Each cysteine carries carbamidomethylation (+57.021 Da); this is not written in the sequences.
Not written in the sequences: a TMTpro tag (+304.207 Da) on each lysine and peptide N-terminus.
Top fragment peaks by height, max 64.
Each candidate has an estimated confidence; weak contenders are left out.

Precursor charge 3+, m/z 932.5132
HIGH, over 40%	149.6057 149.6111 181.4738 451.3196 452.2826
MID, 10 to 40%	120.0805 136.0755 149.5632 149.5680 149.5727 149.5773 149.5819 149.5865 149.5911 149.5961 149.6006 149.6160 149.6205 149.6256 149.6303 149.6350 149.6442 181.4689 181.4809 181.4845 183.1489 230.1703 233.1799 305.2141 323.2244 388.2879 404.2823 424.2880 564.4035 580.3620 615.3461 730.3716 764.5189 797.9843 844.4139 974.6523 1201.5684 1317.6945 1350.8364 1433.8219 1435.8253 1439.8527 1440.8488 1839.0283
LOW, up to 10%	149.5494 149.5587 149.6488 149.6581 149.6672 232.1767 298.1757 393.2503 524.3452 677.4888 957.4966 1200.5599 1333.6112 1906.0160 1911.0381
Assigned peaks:
451.3196 y1
564.4035 y2
677.4888 y3
764.5189 y4
974.6523 y6
1350.8364 y9
797.9843 y11²⁺
1839.0283 y13
452.2826 b1
615.3461 b2
730.3716 b3
844.4139 b4
957.4966 b5
1201.5684 b7
424.2880 a1
298.1757 int(PLS)
524.3452 int(PLSLI)
120.0805 immonium F
136.0755 immonium Y
305.2141 whole tag
Proposed peptide: FYDNIEDMIGYRPLSLIK, 99%
PTMs: only the fixed ones; Elemental formula: C117[13C]14H205N25[15N]4O35S; Mass error: -1.7 ppm; Intensity explained: 29%; Bond coverage: 12 of 17; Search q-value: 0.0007; Protein: Sodium- and chloride-dependent GABA transporter 3 (Slc6a11, P31650)

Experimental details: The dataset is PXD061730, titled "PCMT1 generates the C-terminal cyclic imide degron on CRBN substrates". Organisms in this study: Homo sapiens and Mus musculus. Experimental condition: run type: fraction series; material: hippocampus; tmt channels: wild type and Crbn knockout mice (4 each); fraction: 7. Protease for the digest: trypsin. The fragmentation method was HCD, and the measurements were made on Orbitrap Eclipse.